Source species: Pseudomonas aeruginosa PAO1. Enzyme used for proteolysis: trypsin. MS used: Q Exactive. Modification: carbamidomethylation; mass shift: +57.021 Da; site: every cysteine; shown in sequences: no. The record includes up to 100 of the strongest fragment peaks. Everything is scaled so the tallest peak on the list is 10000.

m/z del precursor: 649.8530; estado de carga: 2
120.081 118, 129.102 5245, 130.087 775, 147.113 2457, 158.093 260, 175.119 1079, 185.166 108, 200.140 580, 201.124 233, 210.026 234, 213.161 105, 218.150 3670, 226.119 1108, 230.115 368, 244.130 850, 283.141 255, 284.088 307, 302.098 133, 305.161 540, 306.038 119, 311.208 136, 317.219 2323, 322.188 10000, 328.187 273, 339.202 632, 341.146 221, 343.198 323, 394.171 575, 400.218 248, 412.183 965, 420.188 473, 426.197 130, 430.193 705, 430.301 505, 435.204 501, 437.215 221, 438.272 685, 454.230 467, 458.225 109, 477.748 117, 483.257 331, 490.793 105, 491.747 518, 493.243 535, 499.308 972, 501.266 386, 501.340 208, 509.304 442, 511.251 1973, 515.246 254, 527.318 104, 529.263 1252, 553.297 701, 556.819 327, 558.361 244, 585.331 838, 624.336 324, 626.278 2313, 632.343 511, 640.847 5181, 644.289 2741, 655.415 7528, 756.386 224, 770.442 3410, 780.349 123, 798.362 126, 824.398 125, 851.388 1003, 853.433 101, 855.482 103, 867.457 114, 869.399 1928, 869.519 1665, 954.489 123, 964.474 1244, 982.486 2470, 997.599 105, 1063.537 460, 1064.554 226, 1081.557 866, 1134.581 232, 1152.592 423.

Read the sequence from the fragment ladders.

Taking the precursor at m/z 649.8530 with its charge of 2+, we get a neutral mass of 1297.691 Da.

y ions, from the C-terminus, starting at water plus a proton (19.018):
y1 147.113: +128.095 = K
y2 218.150: +71.037 = A
y3 317.219: +99.069 = V
y4 430.301: +113.082 = L/I
y5 501.340: +71.039 = A
y6 558.361: +57.021 = G
y7 655.415: +97.054 = P
y8 770.442: +115.027 = D
y10 997.599: +227.157 = possibly A + R, or K + V
From: last y ion; to: whole peptide (MH+); difference: 301.10 = possibly D + W

b ions: N-terminus first, starting mass one proton (1.007):
b(n) 302.098: +301.091 = possibly D + W
b(n) 430.193: +128.095 = K
b(n) 529.263: +99.070 = V
b(n) 644.289: +115.026 = D
b(n) 798.362: +154.073 = possibly G + P
b(n) 869.399: +71.037 = A
b(n) 982.486: +113.087 = L/I
b(n) 1081.557: +99.071 = V
b(n) 1152.592: +71.035 = A
MH+ minus water minus the last b ion: 128.10 = K

Combined: <301.091>KVDPGALVAK. These steps give only the mass of each gap. Any L could be I.

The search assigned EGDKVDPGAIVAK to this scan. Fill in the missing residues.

301.091: EGD, 301.091 by calculation
Peptide mass: 1297.688 Da (calculated).

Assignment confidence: secure
Fragment assignments:
147.113 → y1
218.150 → y2
317.219 → y3
430.301 → y4
501.340 → y5
558.361 → y6
655.415 → y7
770.442 → y8
997.599 → y10
499.308 → y10²⁺
556.819 → y11²⁺
585.331 → y12²⁺
302.098 → b3
430.193 → b4
529.263 → b5
644.289 → b6
798.362 → b8
869.399 → b9
435.204 → b9²⁺
982.486 → b10
491.747 → b10²⁺
1081.557 → b11
1152.592 → b12
129.102 → y1-H2O
130.087 → y1-NH3
200.140 → y2-H2O
201.124 → y2-NH3
490.793 → y10-NH3²⁺
284.088 → b3-H2O
412.183 → b4-H2O
511.251 → b5-H2O
626.278 → b6-H2O
780.349 → b8-H2O
851.388 → b9-H2O
426.197 → b9-H2O²⁺
964.474 → b10-H2O
1063.537 → b11-H2O
1134.581 → b12-H2O
501.266 → a5
954.489 → a10
640.847 → prec-H2O²⁺
185.166 → int IV-CO
213.161 → int IV
226.119 → int PGA
244.130 → int DK
339.202 → int PGAI
341.146 → int DPGA
343.198 → int DKV
400.218 → int GDKV
438.272 → int PGAIV
458.225 → int DKVD